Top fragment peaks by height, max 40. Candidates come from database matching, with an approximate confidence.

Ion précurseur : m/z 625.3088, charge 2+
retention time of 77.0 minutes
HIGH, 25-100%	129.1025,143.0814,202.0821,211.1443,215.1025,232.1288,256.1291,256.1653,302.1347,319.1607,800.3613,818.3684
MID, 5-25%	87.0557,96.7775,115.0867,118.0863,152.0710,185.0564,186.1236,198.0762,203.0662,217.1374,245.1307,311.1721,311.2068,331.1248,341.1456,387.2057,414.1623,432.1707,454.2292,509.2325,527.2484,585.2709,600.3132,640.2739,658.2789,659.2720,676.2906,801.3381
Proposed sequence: AAIMSENTISNV (firm)
Elemental formula: C51H88N14O20S; Precursor mass error: +0.8 ppm; Intensity explained: 65%; Bond coverage: 7 of 11; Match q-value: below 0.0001; Source protein: 3-isopropylmalate dehydrogenase (leuB, P05645); Position in protein: 354-365; Measured neutral mass: 1248.603 Da; Order not fixed by the main ion series: S5-T8
Annotation:
  87.0557 immonium N
  115.0867 a2
  118.0863 y1
  143.0814 b2
  202.0821 internal SN
  215.1025 y2-NH3
  217.1374 internal IM-CO
  232.1288 y2
  245.1307 internal IM
  256.1653 b3
  302.1347 y3-NH3
  319.1607 y3
  331.1248 internal SEN
  387.2057 b4
  432.1707 internal SENT
  585.2709 b6-H2O
  800.3613 b8-H2O
  801.3381 b8-NH3
  818.3684 b8

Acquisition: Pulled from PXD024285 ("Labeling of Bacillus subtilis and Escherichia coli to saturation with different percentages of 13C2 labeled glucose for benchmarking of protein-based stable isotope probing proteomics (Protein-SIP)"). Organisms in this study: Escherichia coli and Bacillus subtilis subsp. subtilis 6051-HGW. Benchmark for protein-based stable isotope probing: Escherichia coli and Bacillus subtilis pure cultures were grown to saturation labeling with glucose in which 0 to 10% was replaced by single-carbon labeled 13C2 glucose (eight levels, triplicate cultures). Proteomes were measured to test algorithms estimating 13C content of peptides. Conditions of this sample: strain: ATCC 6051; material: cells; medium: Bacillus minimal medium with glucose; treatment: glucose-2-13C labeling; dose: 0% 13C2 glucose (natural abundance). Proteolysis was carried out with trypsin. Instrument: Q Exactive Plus, HCD.